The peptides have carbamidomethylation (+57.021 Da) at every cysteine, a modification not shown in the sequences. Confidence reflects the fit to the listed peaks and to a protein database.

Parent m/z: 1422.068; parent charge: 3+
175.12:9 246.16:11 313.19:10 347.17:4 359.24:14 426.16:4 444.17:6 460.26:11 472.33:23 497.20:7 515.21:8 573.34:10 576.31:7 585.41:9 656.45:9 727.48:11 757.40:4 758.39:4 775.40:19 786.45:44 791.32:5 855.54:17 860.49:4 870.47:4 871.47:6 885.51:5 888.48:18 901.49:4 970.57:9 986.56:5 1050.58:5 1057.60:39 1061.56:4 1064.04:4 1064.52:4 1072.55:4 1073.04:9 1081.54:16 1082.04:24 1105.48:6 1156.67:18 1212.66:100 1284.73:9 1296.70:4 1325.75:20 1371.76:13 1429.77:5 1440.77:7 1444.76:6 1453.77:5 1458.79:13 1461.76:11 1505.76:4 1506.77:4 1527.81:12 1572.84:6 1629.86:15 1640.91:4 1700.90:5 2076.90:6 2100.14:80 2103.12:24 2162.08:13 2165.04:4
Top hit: (carb)-QLGDICVGNVLQPGAGAIMARIAQFLSDIPETVPLSTVNR
ID confidence: probable
Could also be: none
Monoisotopic mass: 4263.2144 Da
Protein: 3-ketoacyl-CoA thiolase, peroxisomal (ACAA1, P09110)
Protein positions: 82-121
Measured neutral mass: 4263.182 Da
Peak labels:
175.12 9 y(1)
246.16 11 none
313.19 10 internal-IAQ
347.17 4 internal-AQF
359.24 14 none
426.16 4 none
444.17 6 none
460.26 11 internal-IAQF
472.33 23 none
497.20 7 none
515.21 8 none
573.34 10 none
576.31 7 y(5)
585.41 9 none
656.45 9 none
727.48 11 none
757.40 4 none
758.39 4 none
775.40 19 none
786.45 44 y(7)
791.32 5 none
855.54 17 none
860.49 4 none
870.47 4 none
871.47 6 none
885.51 5 y(8)
888.48 18 none
901.49 4 none
970.57 9 none
986.56 5 y(9)
1050.58 5 y(19)++
1057.60 39 none
1061.56 4 none
1064.04 4 none
1064.52 4 none
1072.55 4 none
1073.04 9 none
1081.54 16 none
1082.04 24 none
1105.48 6 none
1156.67 18 none
1212.66 100 y(11)
1284.73 9 none
1296.70 4 none
1325.75 20 y(12)
1371.76 13 none
1429.77 5 none
1440.77 7 y(13)
1444.76 6 none
1453.77 5 none
1458.79 13 none
1461.76 11 none
1505.76 4 none
1506.77 4 none
1527.81 12 y(14)
1572.84 6 none
1629.86 15 none
1640.91 4 none
1700.90 5 none
2076.90 6 none
2100.14 80 y(19)
2103.12 24 none
2162.08 13 none
2165.04 4 none

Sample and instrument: This one is from Homo sapiens. Peptide fragmentation: HCD.